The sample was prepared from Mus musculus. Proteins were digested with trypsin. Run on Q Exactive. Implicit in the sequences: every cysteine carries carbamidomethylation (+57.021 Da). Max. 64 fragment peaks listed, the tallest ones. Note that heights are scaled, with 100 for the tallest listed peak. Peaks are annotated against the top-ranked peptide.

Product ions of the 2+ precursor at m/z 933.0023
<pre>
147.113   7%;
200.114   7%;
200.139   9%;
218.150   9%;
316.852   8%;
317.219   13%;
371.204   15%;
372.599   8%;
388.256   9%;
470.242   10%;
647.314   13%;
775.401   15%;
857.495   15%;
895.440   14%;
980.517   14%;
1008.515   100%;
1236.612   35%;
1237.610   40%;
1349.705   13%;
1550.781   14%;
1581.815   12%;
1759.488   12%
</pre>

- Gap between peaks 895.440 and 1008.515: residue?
  The interval measures 113.075 and matches leucine or isoleucine (L/I), residue mass 113.084.

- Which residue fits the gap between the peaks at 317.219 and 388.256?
  Observed 71.037, residue mass 71.037, matched to alanine (A).

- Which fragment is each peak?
  y1 +K at 147.113; y2 +A at 218.150; y3 +V at 317.219; y4 +A at 388.256; y8 at 857.495; b3 +RVD at 371.204; b5 +FE at 647.314; b7 +TF at 895.440; b8 +L at 1008.515; b10 +PM at 1236.612; b11 +L at 1349.705; y2-H2O at 200.139; a8 at 980.517; int PMLQ at 470.242; b10 iso1 at 1237.610

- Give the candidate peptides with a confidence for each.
  RVDFETFLPMLQAVAK
How sure: 0.99

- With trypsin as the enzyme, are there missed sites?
  1, C-terminal to R1.